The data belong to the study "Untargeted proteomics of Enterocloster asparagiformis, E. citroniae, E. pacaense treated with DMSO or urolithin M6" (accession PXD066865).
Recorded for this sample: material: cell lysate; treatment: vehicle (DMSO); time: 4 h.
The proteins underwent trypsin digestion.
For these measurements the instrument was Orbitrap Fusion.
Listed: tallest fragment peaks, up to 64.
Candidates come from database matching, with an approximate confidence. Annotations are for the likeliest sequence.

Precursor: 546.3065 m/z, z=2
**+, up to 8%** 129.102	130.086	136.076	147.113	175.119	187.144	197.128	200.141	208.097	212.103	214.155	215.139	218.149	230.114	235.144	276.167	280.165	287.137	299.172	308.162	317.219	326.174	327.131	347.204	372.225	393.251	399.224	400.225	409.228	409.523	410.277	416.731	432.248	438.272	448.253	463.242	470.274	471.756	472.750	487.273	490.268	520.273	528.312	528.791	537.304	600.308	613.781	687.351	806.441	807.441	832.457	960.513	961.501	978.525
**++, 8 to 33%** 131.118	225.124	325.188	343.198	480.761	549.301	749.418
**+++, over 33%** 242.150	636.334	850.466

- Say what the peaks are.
  y8 850.466
y6 636.334
b2 242.150
y7 749.418
b2-NH3 225.124
y9-H2O++ 480.761
b3 343.198
y5 549.301
b3-H2O 325.188
prec-H2O++ 537.304
y9-NH3 961.501
y8-H2O++ 416.731
y4 448.253
y8-H2O 832.457
y1 175.119
y9 978.525
b4-H2O 438.272
y3 347.204
QT internal 230.114
a2 214.155
b3-NH3 326.174
QT-H2O internal 212.103
y9-H2O 960.513
TI-H2O internal 197.128
TI internal 215.139
TI-CO internal 187.144
y2 276.167

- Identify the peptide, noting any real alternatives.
  IQTISTTATR
Reliability: 99%

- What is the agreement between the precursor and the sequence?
  The error is +0.2 ppm relative to the theoretical m/z of 546.3064.

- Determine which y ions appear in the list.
  y1, y2, y3, y4, y5, y6, y7, y8 and y9.